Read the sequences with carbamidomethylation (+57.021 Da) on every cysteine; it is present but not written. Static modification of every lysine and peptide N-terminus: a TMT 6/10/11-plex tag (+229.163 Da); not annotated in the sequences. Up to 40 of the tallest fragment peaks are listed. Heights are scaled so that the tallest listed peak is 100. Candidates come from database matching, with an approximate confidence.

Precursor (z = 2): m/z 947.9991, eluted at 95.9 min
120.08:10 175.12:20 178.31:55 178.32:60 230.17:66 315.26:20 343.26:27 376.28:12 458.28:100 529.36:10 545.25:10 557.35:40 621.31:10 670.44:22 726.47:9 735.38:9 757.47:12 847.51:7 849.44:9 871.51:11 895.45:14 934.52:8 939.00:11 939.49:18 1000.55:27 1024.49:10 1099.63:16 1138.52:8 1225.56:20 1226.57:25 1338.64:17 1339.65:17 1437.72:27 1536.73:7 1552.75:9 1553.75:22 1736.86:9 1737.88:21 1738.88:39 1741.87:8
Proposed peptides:
1. LDVISNEVFSNCLR: 99%
PTMs: only the fixed ones; Theoretical neutral mass: 1893.9821 Da; Error: +0.8 ppm; Explained intensity: 66%
Interpreted peaks: b2 at 458.28; intact tag at 230.17; b3 at 557.35; b1 at 343.26; y12 at 1437.72; b7 at 1000.55; y10+i at 1226.57; b4 at 670.44; y10 at 1225.56; y1 at 175.12; a1 at 315.26; precursor-NH3^2 at 939.49; y11+i at 1339.65; y11 at 1338.64; b8 at 1099.63; y7 at 895.45; b5 at 757.47; b6 at 871.51; precursor-H2O^2 at 939.00; y8 at 1024.49; Imm-F at 120.08; a3 at 529.36; y4-NH3 at 545.25; y13 at 1552.75; y9 at 1138.52

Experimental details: The sample was taken from Arabidopsis thaliana. Digested with trypsin. Acquired on Orbitrap Fusion Lumos with HCD.